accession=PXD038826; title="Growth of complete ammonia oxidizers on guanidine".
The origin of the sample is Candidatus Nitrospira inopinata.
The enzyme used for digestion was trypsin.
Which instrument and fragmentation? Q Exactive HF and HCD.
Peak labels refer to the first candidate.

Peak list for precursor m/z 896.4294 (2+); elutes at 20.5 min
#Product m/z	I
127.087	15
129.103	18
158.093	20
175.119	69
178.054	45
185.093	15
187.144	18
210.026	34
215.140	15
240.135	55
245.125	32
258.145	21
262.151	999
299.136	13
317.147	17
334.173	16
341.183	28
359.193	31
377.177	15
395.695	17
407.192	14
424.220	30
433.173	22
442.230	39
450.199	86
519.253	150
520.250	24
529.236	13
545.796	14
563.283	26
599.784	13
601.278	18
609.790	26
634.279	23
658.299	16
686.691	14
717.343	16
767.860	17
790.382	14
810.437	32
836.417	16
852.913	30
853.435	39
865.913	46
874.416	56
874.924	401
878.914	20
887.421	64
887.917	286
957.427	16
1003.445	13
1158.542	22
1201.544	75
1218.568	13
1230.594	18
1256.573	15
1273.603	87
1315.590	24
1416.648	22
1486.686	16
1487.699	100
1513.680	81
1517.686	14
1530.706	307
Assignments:
m/z 158.093: y(1)-NH3
m/z 175.119: y(1)
m/z 187.144: internal IT-CO
m/z 215.140: internal IT
m/z 240.135: b(2)-H2O
m/z 245.125: y(2)-NH3
m/z 258.145: b(2)
m/z 262.151: y(2)
m/z 299.136: internal TTN-H2O
m/z 317.147: internal TTN
m/z 341.183: b(3)-H2O
m/z 359.193: b(3)
m/z 377.177: y(3)
m/z 442.230: b(4)-H2O
m/z 519.253: y(5)
m/z 601.278: y(11)-NH3++
m/z 609.790: y(11)++
m/z 634.279: y(6)
m/z 658.299: y(12)-NH3++
m/z 767.860: y(14)++
m/z 790.382: y(7)
m/z 887.421: precursor-H2O++
m/z 887.917: precursor-NH3++
m/z 1003.445: y(9)-NH3
m/z 1201.544: y(11)-NH3
m/z 1218.568: y(11)
m/z 1256.573: b(11)-NH3
m/z 1273.603: b(11)
m/z 1315.590: y(12)-NH3
m/z 1416.648: y(13)-NH3
m/z 1513.680: b(14)-NH3
m/z 1517.686: y(14)-NH3
m/z 1530.706: b(14)
Peptide matches:
- (+43.01)-TITTNPTTERDAADSR - good
Mods: carbamylation on the N-terminus
Chemical formula: C70H118N24O31
Mass error: +2.7 ppm
Matched intensity: 68%
Bonds covered: 9 of 15
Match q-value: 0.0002
Protein's organism: Candidatus Nitrospira
Measured neutral mass: 1790.844 Da